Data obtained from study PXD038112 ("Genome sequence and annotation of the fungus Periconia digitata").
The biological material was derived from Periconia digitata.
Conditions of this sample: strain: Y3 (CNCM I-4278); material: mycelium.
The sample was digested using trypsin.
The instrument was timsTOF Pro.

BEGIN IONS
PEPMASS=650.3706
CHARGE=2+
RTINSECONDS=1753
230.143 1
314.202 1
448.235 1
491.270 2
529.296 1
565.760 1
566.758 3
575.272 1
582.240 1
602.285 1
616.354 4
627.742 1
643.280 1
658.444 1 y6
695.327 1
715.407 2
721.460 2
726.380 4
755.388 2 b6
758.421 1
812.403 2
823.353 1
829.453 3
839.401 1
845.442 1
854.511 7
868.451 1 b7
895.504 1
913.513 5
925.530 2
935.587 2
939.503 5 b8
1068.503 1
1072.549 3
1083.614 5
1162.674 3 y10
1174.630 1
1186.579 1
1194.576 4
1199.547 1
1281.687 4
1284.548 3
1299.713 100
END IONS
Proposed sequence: HNNLYLLALTK (90%)
PTMs: none | Calculated mass: 1298.7347 Da | Mass error: -6.2 ppm | Explained intensity: 6% | Backbone bonds with an ion: 5 of 10 | Protein match: MHD domain-containing protein (PDIGIT_LOCUS3014, A0A9W4U982) | Position in protein: 62-72 | Organism: Periconia digitata | Precursor neutral mass: 1298.727 Da | Order not shown by the fragments: N2-Y5, L9-K11